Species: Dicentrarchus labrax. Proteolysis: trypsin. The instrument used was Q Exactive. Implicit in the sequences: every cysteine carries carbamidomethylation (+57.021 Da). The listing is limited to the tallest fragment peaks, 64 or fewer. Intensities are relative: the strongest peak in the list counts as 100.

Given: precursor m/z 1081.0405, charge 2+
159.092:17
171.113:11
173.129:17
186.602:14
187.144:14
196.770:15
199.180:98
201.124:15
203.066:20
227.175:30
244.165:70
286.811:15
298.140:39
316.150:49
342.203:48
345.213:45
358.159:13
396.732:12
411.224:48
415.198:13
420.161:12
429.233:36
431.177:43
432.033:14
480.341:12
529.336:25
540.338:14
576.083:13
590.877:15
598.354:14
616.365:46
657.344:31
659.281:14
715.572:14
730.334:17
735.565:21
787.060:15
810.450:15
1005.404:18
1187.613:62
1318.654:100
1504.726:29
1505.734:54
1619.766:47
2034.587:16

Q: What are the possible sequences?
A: LIDSLDWMDDELVSALTPK
Confidence: 0.99

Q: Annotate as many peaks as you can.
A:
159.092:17 [Imm-W]
171.113:11 [?]
173.129:17 [internal-SL-CO]
186.602:14 [?]
187.144:14 [?]
196.770:15 [?]
199.180:98 [a2]
201.124:15 [internal-SL]
203.066:20 [internal-DS]
227.175:30 [b2]
244.165:70 [y2]
286.811:15 [?]
298.140:39 [internal-IDS-H2O]
316.150:49 [internal-IDS]
342.203:48 [b3]
345.213:45 [y3]
358.159:13 [internal-DEL]
396.732:12 [?]
411.224:48 [b4-H2O]
415.198:13 [internal-LDW]
420.161:12 [?]
429.233:36 [b4]
431.177:43 [internal-DSLD]
432.033:14 [?]
480.341:12 [?]
529.336:25 [y5]
540.338:14 [?]
576.083:13 [?]
590.877:15 [?]
598.354:14 [y6-H2O]
616.365:46 [y6]
657.344:31 [b6]
659.281:14 [?]
715.572:14 [?]
730.334:17 [?]
735.565:21 [?]
787.060:15 [?]
810.450:15 [?]
1005.404:18 [?]
1187.613:62 [y11]
1318.654:100 [y12]
1504.726:29 [y13]
1505.734:54 [?]
1619.766:47 [y14]
2034.587:16 [?]